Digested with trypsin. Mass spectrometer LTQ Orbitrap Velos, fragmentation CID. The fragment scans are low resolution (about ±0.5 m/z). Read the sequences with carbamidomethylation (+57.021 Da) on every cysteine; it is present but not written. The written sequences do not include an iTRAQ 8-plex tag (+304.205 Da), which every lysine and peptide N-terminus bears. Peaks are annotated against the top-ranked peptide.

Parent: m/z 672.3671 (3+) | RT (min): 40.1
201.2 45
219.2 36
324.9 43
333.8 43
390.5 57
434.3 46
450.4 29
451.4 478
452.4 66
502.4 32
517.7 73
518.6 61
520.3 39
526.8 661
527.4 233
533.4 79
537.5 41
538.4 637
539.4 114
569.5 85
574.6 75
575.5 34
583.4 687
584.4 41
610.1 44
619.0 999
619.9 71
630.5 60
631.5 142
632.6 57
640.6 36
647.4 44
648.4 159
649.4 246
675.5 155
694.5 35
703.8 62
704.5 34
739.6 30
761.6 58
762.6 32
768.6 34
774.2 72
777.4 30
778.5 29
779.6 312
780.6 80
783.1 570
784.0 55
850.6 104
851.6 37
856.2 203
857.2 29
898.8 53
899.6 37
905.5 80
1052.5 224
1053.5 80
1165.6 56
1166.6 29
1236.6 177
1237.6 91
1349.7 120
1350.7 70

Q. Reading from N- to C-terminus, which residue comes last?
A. That is lysine (K).

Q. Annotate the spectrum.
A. y1 (451.4); y2 (538.4); y3(2+) (333.8); y4 (779.6); y5 (850.6); b2 (533.4); b3 (648.4); b4 (777.4); b5 (905.5); b6 (1052.5); b6(2+) (526.8); b7 (1165.6); b7(2+) (583.4); b8 (1236.6); b8(2+) (619.0); b9 (1349.7); b10(2+) (739.6); b11(2+) (783.1); y2-18 (520.3); y3-17 (649.4); y4-18 (761.6); b9(2+) or y9-18(2+) (675.5); y1 iso1 (452.4); y2 iso1 (539.4); y4 iso1 (780.6); y5 iso1 (851.6); b6 iso1 (1053.5); b7 iso1 (1166.6); b8 iso1 (1237.6); b9 iso1 (1350.7)

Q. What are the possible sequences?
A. {"EVDEQM[Oxidation]LAIQSK": 0.99}

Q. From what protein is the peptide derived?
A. Tubulin beta-3 chain (Tubb3, Q4QRB4, Rattus norvegicus), residues 325 to 336; the same sequence is also encoded elsewhere (other genes: 1).

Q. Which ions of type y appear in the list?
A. y1, y2, y3, y4 and y5.

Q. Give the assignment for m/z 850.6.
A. m/z 850.6 corresponds to y5, i.e. the last 5 residues (AIQSK), charge 1+.

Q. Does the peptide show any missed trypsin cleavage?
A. Zero.